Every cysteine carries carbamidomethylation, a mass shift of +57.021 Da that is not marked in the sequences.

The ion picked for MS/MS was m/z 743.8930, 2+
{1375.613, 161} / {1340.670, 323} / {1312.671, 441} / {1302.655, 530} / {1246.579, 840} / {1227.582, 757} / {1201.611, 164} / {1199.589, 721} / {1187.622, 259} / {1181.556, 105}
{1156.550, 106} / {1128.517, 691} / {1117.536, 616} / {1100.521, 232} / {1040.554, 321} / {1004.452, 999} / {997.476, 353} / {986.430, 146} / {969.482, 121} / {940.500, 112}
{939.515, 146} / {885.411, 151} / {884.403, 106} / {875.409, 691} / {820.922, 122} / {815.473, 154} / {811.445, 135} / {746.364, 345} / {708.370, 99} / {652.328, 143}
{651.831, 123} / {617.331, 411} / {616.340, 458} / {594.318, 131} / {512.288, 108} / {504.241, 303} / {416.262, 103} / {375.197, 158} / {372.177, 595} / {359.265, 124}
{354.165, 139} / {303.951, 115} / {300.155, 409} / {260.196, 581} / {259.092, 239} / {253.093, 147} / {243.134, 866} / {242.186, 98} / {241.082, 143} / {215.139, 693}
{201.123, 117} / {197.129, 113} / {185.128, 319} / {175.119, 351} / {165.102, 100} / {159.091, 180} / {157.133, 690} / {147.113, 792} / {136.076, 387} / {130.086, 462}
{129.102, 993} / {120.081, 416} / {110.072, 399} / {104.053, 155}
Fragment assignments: none
First choice: not identified

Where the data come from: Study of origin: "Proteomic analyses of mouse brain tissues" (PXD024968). The specimen is from Mus musculus. Peptides were generated by digestion with trypsin. Mass spectrometer Q Exactive HF, fragmentation HCD.